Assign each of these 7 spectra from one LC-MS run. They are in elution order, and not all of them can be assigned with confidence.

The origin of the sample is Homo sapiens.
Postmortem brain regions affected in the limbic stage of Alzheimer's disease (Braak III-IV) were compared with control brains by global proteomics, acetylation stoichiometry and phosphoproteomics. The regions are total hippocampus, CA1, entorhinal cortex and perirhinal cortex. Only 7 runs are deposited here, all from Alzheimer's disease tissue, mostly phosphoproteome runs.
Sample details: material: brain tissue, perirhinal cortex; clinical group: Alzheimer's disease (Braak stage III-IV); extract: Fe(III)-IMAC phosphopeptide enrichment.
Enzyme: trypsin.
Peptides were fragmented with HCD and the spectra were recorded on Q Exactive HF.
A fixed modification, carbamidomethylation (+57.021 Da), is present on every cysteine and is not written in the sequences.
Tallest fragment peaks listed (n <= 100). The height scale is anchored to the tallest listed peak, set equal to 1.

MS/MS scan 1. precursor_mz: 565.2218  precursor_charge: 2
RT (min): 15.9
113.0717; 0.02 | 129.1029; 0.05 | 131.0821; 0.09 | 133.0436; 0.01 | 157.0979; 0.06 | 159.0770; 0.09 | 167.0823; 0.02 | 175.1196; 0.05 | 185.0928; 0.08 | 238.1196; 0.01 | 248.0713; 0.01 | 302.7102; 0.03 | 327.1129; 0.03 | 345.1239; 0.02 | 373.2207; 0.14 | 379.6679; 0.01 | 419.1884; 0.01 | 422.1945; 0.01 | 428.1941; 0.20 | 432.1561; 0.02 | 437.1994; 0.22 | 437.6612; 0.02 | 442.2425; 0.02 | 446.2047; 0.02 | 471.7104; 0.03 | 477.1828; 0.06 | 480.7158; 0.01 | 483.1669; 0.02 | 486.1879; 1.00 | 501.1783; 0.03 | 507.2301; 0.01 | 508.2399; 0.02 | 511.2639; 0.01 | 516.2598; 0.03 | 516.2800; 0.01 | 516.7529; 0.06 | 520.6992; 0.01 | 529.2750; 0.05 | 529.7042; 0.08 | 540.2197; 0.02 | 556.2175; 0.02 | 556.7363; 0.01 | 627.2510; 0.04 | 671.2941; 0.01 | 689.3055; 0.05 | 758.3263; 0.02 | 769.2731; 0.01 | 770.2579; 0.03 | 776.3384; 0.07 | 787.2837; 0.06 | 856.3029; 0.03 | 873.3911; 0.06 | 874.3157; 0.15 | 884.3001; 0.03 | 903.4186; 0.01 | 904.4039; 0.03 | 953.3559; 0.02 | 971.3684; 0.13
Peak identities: [(175.1196, "y1"), (373.2207, "y3"), (540.2197, "y4"), (627.2510, "y5"), (787.2837, "y6"), (874.3157, "y7"), (437.6612, "y7 2+"), (971.3684, "y8"), (486.1879, "y8 2+"), (529.7042, "y9 2+"), (159.0770, "b2"), (442.2425, "y4-H3PO4"), (529.2750, "y5-H3PO4"), (689.3055, "y6-H3PO4"), (769.2731, "y6-H2O"), (770.2579, "y6-NH3"), (776.3384, "y7-H3PO4"), (856.3029, "y7-H2O"), (873.3911, "y8-H3PO4"), (953.3559, "y8-H2O"), (437.1994, "y8-H3PO4 2+"), (477.1828, "y8-H2O 2+"), (480.7158, "y9-H3PO4 2+"), (520.6992, "y9-H2O 2+"), (238.1196, "b3-H2O"), (131.0821, "a2"), (556.2175, "precursor-H2O 2+"), (157.0979, "int SP-CO"), (167.0823, "int SP-H2O"), (185.0928, "int SP"), (248.0713, "int SC"), (327.1129, "int PSC-H2O"), (345.1239, "int PSC"), (432.1561, "int SPSC"), (133.0436, "C(cam) immonium")]
Proposed peptide: ASPSCSS(ph)PTR, probability 0.98
Formula: C40H69N14O20PS
Matched intensity: 80%
Bonds covered: 8 of 9
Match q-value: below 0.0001

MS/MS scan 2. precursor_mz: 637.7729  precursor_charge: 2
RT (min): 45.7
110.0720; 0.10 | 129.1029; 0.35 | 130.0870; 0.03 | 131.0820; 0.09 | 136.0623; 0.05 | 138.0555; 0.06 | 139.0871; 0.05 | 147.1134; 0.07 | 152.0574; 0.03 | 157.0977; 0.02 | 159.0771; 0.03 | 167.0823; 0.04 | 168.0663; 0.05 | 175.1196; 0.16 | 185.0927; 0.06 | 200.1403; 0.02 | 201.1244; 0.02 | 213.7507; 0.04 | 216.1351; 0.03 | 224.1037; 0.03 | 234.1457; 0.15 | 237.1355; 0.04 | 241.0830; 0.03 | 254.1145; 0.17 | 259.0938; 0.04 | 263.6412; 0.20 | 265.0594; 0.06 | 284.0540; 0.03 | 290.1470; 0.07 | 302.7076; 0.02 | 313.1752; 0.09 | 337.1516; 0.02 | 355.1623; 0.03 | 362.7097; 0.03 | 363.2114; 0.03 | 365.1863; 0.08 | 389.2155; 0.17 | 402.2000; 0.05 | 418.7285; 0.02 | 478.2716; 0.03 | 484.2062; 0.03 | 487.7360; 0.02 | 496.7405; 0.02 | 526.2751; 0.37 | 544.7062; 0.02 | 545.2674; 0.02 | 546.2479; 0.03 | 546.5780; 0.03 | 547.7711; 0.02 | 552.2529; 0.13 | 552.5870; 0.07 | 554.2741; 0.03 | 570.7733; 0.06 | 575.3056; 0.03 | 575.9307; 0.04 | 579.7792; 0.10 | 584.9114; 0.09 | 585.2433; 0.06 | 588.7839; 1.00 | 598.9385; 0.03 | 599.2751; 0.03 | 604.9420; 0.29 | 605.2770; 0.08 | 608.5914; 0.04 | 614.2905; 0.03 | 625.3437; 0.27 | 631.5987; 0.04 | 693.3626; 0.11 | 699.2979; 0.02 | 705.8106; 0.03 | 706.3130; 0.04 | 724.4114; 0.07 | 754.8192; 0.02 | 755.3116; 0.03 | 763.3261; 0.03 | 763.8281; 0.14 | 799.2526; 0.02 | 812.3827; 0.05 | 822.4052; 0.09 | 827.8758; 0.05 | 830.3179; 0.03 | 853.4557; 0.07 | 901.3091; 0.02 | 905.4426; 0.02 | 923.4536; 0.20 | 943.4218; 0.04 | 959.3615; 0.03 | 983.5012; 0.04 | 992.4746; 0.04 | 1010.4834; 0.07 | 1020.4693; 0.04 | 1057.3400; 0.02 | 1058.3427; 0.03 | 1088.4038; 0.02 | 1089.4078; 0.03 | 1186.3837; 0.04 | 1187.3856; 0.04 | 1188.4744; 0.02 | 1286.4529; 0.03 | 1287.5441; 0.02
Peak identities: [(147.1134, "y1"), (234.1457, "y2"), (365.1863, "y3"), (478.2716, "y4"), (693.3626, "y6"), (822.4052, "y7"), (923.4536, "y8"), (1010.4834, "y9"), (554.2741, "y10 2+"), (265.0594, "b2"), (129.1029, "y1-H2O"), (130.0870, "y1-NH3"), (216.1351, "y2-H2O"), (905.4426, "y8-H2O"), (992.4746, "y9-H2O"), (496.7405, "y9-H2O 2+"), (545.2674, "y10-H2O 2+"), (167.0823, "b2-H3PO4"), (254.1145, "b3-H3PO4"), (355.1623, "b4-H3PO4"), (484.2062, "b5-H3PO4"), (699.2979, "b7-H3PO4"), (812.3827, "b8-H3PO4"), (943.4218, "b9-H3PO4"), (588.7839, "precursor-H3PO4 2+")]
Proposed peptide: S(ph)PSTESQLMSK, probability 0.95
Formula: C48H84N13O23PS
Matched intensity: 38%
Bonds covered: 9 of 10
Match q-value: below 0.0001

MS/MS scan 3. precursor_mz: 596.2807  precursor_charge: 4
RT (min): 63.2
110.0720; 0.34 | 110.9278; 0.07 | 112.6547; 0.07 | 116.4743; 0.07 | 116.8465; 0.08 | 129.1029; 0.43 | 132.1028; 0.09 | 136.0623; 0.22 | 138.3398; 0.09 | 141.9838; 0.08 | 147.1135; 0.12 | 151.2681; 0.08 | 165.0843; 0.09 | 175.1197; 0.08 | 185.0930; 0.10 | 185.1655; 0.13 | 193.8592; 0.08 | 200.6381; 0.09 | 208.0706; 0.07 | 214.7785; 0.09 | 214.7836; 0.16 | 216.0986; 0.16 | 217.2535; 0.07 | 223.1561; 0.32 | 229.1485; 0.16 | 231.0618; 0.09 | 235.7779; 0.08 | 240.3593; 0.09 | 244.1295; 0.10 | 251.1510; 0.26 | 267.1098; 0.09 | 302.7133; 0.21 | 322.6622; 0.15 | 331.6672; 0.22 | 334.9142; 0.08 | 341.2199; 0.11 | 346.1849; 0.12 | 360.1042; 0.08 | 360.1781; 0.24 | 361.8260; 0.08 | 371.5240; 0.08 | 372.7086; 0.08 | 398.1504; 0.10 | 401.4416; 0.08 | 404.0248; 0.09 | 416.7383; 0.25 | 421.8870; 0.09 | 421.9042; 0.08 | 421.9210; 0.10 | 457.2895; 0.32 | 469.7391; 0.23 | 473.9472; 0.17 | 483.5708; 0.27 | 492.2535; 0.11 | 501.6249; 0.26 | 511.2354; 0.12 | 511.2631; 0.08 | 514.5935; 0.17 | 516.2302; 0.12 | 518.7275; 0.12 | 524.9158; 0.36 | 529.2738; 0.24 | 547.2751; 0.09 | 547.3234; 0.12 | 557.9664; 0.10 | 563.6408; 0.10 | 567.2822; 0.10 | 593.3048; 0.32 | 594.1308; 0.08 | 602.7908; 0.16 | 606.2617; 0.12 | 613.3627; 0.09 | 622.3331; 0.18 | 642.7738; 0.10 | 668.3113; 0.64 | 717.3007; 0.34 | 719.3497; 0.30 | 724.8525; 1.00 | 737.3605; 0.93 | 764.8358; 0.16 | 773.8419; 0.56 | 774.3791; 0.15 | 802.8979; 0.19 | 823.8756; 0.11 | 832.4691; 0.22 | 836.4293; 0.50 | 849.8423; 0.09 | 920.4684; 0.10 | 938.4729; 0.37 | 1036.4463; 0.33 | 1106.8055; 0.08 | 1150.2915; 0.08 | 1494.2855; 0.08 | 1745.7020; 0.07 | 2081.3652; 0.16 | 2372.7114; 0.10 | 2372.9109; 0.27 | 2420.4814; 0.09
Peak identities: [(147.1135, "y1"), (457.2895, "y4"), (229.1485, "y4 2+"), (1036.4463, "y9"), (518.7275, "y9 2+"), (717.3007, "y12 2+"), (773.8419, "y13 2+"), (516.2302, "y13 3+"), (251.1510, "b2"), (593.3048, "b6"), (737.3605, "b8"), (836.4293, "b9"), (129.1029, "y1-H2O"), (938.4729, "y9-H3PO4"), (469.7391, "y9-H3PO4 2+"), (602.7908, "y11-H3PO4 2+"), (642.7738, "y11-H2O 2+"), (668.3113, "y12-H3PO4 2+"), (724.8525, "y13-H3PO4 2+"), (764.8358, "y13-H2O 2+"), (802.8979, "y15-H3PO4 2+"), (331.6672, "b7-H2O 2+"), (719.3497, "b8-H2O"), (360.1781, "b8-H2O 2+"), (223.1561, "a2"), (244.1295, "int SGV"), (267.1098, "int EH"), (398.1504, "int MEH"), (511.2354, "int IMEH"), (110.0720, "H immonium")]
Proposed peptide: HILDGGSGVIMEHPGEES(ph)PGRK, probability 0.90
Formula: C97H157N30O36PS
Matched intensity: 53%
Bonds covered: 8 of 21
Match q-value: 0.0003

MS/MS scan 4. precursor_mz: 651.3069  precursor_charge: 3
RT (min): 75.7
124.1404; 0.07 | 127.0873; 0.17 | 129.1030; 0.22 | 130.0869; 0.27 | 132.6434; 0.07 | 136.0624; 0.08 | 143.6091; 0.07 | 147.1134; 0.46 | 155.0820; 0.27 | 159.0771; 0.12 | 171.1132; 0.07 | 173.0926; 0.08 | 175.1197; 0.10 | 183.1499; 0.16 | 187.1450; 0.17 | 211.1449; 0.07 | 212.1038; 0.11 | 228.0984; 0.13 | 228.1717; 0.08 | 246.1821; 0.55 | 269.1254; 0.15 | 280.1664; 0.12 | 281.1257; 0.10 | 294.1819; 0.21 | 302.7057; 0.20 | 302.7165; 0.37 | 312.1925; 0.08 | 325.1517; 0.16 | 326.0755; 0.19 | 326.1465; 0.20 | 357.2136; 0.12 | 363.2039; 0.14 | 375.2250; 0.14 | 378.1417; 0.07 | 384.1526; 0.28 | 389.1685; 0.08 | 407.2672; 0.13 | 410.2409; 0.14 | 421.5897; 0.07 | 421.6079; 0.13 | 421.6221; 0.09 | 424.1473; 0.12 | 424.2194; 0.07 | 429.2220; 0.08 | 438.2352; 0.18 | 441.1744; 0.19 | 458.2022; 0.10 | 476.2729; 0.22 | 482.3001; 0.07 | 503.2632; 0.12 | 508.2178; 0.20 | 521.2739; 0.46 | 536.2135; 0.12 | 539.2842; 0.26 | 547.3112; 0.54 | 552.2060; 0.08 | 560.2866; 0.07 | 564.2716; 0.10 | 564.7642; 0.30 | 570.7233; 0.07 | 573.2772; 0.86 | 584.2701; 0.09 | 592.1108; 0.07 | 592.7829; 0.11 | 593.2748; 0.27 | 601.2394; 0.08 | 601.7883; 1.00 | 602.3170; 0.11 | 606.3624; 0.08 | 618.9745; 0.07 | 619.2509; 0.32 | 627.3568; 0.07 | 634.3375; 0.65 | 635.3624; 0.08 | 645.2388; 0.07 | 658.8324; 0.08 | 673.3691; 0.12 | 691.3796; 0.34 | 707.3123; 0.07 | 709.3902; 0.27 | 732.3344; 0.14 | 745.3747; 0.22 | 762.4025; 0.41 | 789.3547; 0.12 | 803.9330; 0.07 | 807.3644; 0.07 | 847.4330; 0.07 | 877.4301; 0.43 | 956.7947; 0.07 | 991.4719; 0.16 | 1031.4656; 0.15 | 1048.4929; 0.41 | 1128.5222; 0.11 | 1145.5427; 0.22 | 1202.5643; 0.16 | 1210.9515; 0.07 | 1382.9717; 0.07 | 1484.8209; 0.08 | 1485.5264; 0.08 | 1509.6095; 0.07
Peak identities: [(147.1134, "y1"), (246.1821, "y2"), (375.2250, "y3"), (476.2729, "y4"), (547.3112, "y5"), (634.3375, "y6"), (762.4025, "y7"), (877.4301, "y8"), (991.4719, "y9"), (1048.4929, "y10"), (1145.5427, "y11"), (573.2772, "y11 2+"), (1202.5643, "y12"), (601.7883, "y12 2+"), (159.0771, "b2"), (326.0755, "b3"), (536.2135, "b5"), (807.3644, "b8"), (129.1030, "y1-H2O"), (130.0869, "y1-NH3"), (228.1717, "y2-H2O"), (357.2136, "y3-H2O"), (745.3747, "y7-NH3"), (1031.4656, "y10-NH3"), (1128.5222, "y11-NH3"), (564.2716, "y11-H2O 2+"), (564.7642, "y11-NH3 2+"), (592.7829, "y12-H2O 2+"), (593.2748, "y12-NH3 2+"), (228.0984, "b3-H3PO4"), (325.1517, "b4-H3PO4"), (438.2352, "b5-H3PO4"), (539.2842, "b6-H3PO4"), (619.2509, "b6-H2O"), (732.3344, "b7-H2O"), (709.3902, "b8-H3PO4"), (789.3547, "b8-H2O"), (508.2178, "a5"), (127.0873, "int GP-CO"), (155.0820, "int GP"), (171.1132, "int IG"), (173.0926, "int AT"), (183.1499, "int PL-CO"), (211.1449, "int PL"), (212.1038, "int GPG"), (269.1254, "int PGN"), (294.1819, "int PLT-H2O"), (312.1925, "int PLT"), (326.1465, "int GPGN"), (378.1417, "int S(ph)PL"), (384.1526, "int PGND"), (389.1685, "int SATE"), (482.3001, "int PLTIG")]
Proposed peptide: TGS(ph)PLTIGPGNDQSATEVK, probability 0.98
Formula: C78H131N22O34P
Matched intensity: 70%
Bonds covered: 15 of 18
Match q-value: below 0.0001

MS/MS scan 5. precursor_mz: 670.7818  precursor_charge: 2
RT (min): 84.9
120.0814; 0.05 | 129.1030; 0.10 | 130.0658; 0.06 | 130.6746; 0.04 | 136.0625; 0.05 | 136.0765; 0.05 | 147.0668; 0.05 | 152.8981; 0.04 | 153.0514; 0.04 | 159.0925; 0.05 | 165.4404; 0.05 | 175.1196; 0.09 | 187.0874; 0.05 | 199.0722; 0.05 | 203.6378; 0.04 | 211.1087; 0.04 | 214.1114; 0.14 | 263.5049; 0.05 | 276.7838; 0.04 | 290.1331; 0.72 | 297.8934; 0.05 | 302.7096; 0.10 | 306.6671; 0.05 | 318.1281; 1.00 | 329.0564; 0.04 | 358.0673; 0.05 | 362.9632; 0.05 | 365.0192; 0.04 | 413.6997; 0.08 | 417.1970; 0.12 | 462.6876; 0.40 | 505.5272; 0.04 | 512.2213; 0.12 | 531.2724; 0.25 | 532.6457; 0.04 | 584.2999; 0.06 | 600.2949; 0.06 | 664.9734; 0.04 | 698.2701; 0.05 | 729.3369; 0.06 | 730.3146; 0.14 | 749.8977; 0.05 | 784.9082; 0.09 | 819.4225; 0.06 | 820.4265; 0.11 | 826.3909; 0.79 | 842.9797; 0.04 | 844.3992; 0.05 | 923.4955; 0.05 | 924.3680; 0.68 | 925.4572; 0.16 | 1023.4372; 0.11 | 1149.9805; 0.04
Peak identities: [(175.1196, "y1"), (531.2724, "y4"), (698.2701, "y5"), (924.3680, "y7"), (462.6876, "y7 2+"), (1023.4372, "y8"), (512.2213, "y8 2+"), (318.1281, "b2"), (417.1970, "b3"), (600.2949, "y5-H3PO4"), (729.3369, "y6-H3PO4"), (826.3909, "y7-H3PO4"), (413.6997, "y7-H3PO4 2+"), (925.4572, "y8-H3PO4"), (290.1331, "a2"), (159.0925, "W immonium")]
Proposed peptide: MWVPES(ph)PVCR, probability 0.99
Formula: C55H86N15O18PS2
Matched intensity: 69%
Bonds covered: 5 of 9
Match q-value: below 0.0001

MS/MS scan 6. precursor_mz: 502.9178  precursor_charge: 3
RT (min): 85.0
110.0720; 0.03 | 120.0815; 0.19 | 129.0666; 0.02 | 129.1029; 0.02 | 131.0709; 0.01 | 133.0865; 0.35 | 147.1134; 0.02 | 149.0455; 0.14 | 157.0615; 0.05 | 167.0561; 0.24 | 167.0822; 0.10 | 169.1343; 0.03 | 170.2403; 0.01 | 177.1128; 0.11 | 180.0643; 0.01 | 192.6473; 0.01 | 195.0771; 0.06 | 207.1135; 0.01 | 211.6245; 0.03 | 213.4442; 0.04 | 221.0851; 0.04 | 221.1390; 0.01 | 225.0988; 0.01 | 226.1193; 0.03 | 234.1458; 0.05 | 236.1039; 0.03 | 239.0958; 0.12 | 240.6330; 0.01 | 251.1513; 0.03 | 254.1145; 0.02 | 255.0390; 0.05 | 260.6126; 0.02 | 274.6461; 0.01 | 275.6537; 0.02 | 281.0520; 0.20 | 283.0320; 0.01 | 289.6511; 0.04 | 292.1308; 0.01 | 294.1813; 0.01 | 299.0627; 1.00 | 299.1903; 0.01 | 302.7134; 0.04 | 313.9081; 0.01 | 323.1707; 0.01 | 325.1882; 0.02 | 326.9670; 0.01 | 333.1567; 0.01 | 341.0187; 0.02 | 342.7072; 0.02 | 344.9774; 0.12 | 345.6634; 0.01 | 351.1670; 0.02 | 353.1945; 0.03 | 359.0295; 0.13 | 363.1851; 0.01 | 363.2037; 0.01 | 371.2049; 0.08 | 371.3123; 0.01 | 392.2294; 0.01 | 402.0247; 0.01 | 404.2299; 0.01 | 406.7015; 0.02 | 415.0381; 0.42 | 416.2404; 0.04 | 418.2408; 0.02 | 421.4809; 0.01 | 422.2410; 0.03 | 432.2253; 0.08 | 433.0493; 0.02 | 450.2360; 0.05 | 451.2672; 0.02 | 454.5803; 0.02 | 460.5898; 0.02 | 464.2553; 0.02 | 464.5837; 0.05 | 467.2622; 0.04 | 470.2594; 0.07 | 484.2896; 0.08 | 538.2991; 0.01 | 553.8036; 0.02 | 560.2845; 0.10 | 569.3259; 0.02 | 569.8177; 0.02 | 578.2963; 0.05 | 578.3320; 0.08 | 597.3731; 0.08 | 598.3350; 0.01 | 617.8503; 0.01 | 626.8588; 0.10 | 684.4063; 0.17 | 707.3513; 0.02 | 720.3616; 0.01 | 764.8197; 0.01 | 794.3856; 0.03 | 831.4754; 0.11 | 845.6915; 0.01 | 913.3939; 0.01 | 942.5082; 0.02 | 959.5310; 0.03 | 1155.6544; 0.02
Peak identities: [(147.1134, "y1"), (234.1458, "y2"), (371.2049, "y3"), (484.2896, "y4"), (597.3731, "y5"), (299.1903, "y5 2+"), (684.4063, "y6"), (342.7072, "y6 2+"), (831.4754, "y7"), (416.2404, "y7 2+"), (959.5310, "y8"), (1155.6544, "y10"), (578.3320, "y10 2+"), (626.8588, "y11 2+"), (418.2408, "y11 3+"), (255.0390, "b2"), (129.1029, "y1-H2O"), (353.1945, "y3-H2O"), (467.2622, "y4-NH3"), (942.5082, "y8-NH3"), (569.3259, "y10-H2O 2+"), (569.8177, "y10-NH3 2+"), (617.8503, "y11-H2O 2+"), (157.0615, "b2-H3PO4"), (254.1145, "b3-H3PO4"), (351.1670, "b4-H3PO4"), (450.2360, "b5-H3PO4"), (578.2963, "b6-H3PO4"), (470.2594, "precursor-H3PO4 3+"), (294.1813, "int PPV"), (325.1882, "int PVQ"), (422.2410, "int PPVQ"), (451.2672, "int SLLH"), (110.0720, "H immonium"), (120.0815, "F immonium")]
Proposed peptide: SS(ph)PPVQFSLLHSK, probability 0.50; else S(ph)SPPVQFSLLHSK, probability 0.45

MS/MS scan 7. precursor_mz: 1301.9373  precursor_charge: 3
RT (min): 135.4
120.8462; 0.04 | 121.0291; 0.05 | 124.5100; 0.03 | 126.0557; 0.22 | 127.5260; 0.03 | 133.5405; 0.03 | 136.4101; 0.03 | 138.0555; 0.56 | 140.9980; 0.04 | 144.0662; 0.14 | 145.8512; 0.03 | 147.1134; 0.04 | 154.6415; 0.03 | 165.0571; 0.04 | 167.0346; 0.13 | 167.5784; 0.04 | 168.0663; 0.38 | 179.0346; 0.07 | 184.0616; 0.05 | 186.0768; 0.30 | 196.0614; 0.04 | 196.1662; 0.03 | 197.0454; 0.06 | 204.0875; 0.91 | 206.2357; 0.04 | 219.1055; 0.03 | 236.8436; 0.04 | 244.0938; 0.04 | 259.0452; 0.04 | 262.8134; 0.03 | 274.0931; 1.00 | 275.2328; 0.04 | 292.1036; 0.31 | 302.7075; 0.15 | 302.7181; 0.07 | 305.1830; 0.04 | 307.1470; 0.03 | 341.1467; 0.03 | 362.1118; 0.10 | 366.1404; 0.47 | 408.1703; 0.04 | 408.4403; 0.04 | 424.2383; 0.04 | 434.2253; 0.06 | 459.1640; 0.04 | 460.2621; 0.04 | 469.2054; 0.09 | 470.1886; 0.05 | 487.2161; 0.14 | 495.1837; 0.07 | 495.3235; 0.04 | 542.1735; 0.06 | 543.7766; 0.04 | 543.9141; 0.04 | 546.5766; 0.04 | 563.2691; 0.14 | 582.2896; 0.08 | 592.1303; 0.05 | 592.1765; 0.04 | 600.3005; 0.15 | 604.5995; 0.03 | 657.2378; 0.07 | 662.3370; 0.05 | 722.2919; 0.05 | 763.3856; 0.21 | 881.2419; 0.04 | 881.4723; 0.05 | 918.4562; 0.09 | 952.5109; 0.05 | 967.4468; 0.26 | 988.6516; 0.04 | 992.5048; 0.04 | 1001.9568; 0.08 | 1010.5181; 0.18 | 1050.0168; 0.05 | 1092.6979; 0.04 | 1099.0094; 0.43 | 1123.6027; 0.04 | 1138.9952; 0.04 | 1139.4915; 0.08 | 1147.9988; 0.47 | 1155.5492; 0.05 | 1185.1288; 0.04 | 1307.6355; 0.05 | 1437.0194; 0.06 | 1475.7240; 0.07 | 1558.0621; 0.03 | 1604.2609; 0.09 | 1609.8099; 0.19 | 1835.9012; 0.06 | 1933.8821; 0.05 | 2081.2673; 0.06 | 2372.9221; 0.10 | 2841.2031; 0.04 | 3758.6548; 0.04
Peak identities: [(147.1134, "y1"), (305.1830, "y3"), (434.2253, "y4"), (563.2691, "y5"), (662.3370, "y6"), (763.3856, "y7"), (1307.6355, "y12"), (1475.7240, "y14"), (1933.8821, "y18"), (967.4468, "y18 2+"), (1147.9988, "y21 2+"), (244.0938, "b2"), (487.2161, "b5"), (600.3005, "b6"), (881.4723, "b9"), (952.5109, "b10"), (1609.8099, "b16"), (1835.9012, "y18-H3PO4"), (918.4562, "y18-H3PO4 2+"), (1001.9568, "y19-H3PO4 2+"), (1099.0094, "y21-H3PO4 2+"), (1138.9952, "y21-H2O 2+"), (1139.4915, "y21-NH3 2+"), (1155.5492, "y22-H3PO4 2+"), (469.2054, "b5-H2O"), (470.1886, "b5-NH3"), (582.2896, "b6-H2O"), (362.1118, "int PPS(ph)"), (459.1640, "int PPS(ph)P")]
Proposed peptide: DQTAALPLAAEETANLPPS(ph)PPPS(ph)PASEQTVTVEEASK, probability 0.90
Formula: C161H261N41O67P2
Matched intensity: 31%
Bonds covered: 15 of 36
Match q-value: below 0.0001